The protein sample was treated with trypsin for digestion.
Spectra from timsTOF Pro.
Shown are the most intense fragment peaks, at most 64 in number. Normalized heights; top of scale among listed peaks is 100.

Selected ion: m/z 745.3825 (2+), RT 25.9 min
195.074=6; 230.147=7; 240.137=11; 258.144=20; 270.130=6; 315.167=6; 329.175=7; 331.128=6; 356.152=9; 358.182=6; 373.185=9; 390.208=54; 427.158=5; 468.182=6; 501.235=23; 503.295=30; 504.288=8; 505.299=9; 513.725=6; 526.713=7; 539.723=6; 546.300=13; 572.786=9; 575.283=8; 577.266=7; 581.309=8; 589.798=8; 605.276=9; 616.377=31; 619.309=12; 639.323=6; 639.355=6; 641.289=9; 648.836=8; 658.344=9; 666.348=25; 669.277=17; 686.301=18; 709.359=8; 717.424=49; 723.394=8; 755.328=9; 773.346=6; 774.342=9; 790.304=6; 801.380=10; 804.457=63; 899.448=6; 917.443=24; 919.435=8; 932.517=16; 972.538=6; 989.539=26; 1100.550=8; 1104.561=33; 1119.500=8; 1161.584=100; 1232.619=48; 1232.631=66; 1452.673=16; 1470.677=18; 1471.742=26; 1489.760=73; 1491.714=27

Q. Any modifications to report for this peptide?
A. No modifications to list.

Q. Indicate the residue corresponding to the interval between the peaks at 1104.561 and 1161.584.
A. The two peaks differ by 57.023; this matches glycine (G), residue mass 57.021.

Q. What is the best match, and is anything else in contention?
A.
  ASVAGDGQSTLINTR (confidence 0.99)

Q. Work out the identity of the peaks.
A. 390.208 [y3 +NTR] | 503.295 [y4 +I] | 616.377 [y5 +L] | 717.424 [y6 +T] | 804.457 [y7 +S] | 932.517 [y8 +Q] | 989.539 [y9 +G] | 1104.561 [y10 +D] | 1161.584 [y11 +G] | 1232.619 [y12 +A] | 666.348 [y13(2+) +V] | 258.144 [b3 +ASV] | 501.235 [b6 +AGD] | 686.301 [b8 +GQ] | 773.346 [b9 +S] | 1100.550 [b12 +TLI] | 373.185 [y3-17] | 572.786 [y11-17(2+)] | 240.137 [b3-18] | 669.277 [b8-17] | 755.328 [b9-18] | 230.147 [a3] | 1489.760 [parent] | 315.167 [internal SVAG]

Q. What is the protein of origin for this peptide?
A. TonB-dependent receptor (CCNA_03249, A0A0H3CBW4), residues 464 to 478.